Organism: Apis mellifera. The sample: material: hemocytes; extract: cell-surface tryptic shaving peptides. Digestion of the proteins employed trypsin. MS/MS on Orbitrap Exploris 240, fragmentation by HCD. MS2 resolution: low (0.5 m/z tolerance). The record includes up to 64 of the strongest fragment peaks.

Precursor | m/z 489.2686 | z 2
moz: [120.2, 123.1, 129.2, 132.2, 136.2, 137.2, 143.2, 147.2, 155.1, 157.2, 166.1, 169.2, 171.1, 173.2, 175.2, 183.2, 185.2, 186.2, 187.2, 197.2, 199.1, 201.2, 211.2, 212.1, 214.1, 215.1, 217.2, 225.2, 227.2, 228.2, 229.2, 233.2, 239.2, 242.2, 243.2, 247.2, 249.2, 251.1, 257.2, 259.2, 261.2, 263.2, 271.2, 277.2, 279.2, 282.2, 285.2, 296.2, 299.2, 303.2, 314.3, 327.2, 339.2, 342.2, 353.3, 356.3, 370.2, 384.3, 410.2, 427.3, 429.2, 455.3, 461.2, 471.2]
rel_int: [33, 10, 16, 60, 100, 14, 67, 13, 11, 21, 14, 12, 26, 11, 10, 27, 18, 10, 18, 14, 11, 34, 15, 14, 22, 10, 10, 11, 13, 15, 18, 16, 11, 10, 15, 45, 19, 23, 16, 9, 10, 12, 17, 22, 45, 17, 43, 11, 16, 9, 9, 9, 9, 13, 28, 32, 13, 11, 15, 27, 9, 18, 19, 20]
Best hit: GLGGVAIYDL
Confidence: 99%
Chemical formula: C45H72N10O14
Calculated mass: 976.5229 Da
Precursor error: -0.3 ppm
Matched intensity: 32%
Backbone bonds with an ion: 8 of 9
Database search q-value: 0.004
From protein: Chitinase-like protein EN03 isoform X1 (LOC413324, A0A7M7IRR6)
Neutral mass: 976.523 Da
Termini: one end was not made by the enzyme
Residues the ladder does not order: G1-L2
Marked peaks: 132.2 -> y(1), 247.2 -> y(2), 410.2 -> y(3), 171.1 -> b(2), 228.2 -> b(3), 285.2 -> b(4), 384.3 -> b(5), 455.3 -> b(6), 143.2 -> a(2), 257.2 -> a(4), 136.2 -> imm(Y)